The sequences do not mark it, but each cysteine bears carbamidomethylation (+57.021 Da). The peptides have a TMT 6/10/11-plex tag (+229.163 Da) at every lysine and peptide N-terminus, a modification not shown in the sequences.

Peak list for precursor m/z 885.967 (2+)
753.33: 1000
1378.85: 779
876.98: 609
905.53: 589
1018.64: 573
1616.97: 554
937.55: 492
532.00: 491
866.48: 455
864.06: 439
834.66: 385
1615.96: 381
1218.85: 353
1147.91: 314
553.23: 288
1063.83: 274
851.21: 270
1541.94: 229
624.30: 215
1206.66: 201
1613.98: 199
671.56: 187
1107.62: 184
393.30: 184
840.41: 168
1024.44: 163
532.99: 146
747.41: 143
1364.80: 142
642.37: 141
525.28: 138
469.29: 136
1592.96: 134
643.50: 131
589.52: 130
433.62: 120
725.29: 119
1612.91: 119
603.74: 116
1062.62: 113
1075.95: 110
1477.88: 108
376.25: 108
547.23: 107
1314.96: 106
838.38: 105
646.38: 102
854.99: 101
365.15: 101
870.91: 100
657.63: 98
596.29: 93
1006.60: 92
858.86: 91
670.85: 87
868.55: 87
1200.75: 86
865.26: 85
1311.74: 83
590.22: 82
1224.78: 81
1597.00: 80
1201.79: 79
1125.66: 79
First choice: YCAEIASTVSALTR
Confidence: very strong
Chemical formula: C73[13C]4H128N19[15N]O25S
Matched intensity: 60%
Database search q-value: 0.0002
Peak identities:
547.23  y5
646.38  y6
747.41  y7
834.66  y8
905.53  y9
1018.64  y10
1147.91  y11
1218.85  y12
1378.85  y13
393.30  b1
553.23  b2
624.30  b3
753.33  b4
866.48  b5
937.55  b6
1024.44  b7
1125.66  b8
1224.78  b9
1311.74  b10
1597.00  b13
1200.75  y12-H2O
1006.60  b7-H2O
1107.62  b8-H2O
1206.66  b9-H2O
1364.80  b11-H2O
1477.88  b12-H2O
365.15  a1
525.28  a2
596.29  a3
725.29  a4
838.38  a5
876.98  prec-H2O^2

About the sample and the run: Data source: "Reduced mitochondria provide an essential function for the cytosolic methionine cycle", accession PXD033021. The sample was taken from Paratrimastix pyriformis. Digestion of the proteins employed trypsin. The mass spectrometer used was Orbitrap Fusion, with CID as the fragmentation method. Fragment masses are of low resolution, good to about 0.5 m/z.